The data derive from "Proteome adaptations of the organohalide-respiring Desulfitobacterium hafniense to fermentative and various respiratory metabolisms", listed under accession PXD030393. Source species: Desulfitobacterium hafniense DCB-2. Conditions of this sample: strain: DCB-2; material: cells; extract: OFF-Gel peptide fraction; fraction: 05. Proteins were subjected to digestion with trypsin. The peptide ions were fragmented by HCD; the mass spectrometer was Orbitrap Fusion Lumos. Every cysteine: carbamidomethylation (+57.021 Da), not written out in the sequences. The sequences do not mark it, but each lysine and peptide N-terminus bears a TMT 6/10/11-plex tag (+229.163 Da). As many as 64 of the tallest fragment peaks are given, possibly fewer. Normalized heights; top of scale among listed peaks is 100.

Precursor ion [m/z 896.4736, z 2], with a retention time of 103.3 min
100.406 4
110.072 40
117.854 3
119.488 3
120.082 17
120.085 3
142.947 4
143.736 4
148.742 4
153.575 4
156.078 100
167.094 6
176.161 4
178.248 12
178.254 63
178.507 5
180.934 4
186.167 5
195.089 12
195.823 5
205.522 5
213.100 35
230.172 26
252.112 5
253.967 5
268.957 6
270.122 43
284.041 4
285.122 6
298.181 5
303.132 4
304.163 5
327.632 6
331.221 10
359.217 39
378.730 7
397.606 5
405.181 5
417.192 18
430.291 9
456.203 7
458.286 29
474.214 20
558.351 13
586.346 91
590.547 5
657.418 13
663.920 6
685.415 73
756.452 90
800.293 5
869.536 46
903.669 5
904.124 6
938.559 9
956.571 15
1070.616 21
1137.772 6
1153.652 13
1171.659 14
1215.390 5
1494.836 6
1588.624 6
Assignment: EVQVALSNTFGFGGH
Chance of being right: 99%
PTMs: only the fixed ones; Intensity explained: 77%; Bond coverage: 14 of 14; Protein match: 3-oxoacyl-[acyl-carrier-protein] synthase 2 (Dhaf_3814, B8FRS0); Residues: 389-403; Taxon: Desulfitobacterium hafniense; Cleavage: one end was not made by the enzyme; Stretches of unproven order: none
Ion assignments:
100.406 4 ?
110.072 40 imm. H
117.854 3 ?
119.488 3 ?
120.082 17 imm. F
120.085 3 ?
142.947 4 ?
143.736 4 ?
148.742 4 ?
153.575 4 ?
156.078 100 y1
167.094 6 ?
176.161 4 ?
178.248 12 ?
178.254 63 ?
178.507 5 ?
180.934 4 ?
186.167 5 ?
195.089 12 y2-H2O
195.823 5 ?
205.522 5 ?
213.100 35 y2
230.172 26 whole tag
252.112 5 y3-H2O
253.967 5 ?
268.957 6 ?
270.122 43 y3
284.041 4 ?
285.122 6 internal-SNT-H2O
298.181 5 ?
303.132 4 internal-SNT
304.163 5 ?
327.632 6 ?
331.221 10 a1
359.217 39 b1
378.730 7 ?
397.606 5 ?
405.181 5 ?
417.192 18 y4
430.291 9 a2
456.203 7 ?
458.286 29 b2
474.214 20 y5
558.351 13 a3
586.346 91 b3
590.547 5 ?
657.418 13 a4
663.920 6 ?
685.415 73 b4
756.452 90 b5
800.293 5 ?
869.536 46 b6
903.669 5 ?
904.124 6 ?
938.559 9 b7-H2O
956.571 15 b7
1070.616 21 b8
1137.772 6 ?
1153.652 13 b9-H2O
1171.659 14 b9
1215.390 5 ?
1494.836 6 ?
1588.624 6 ?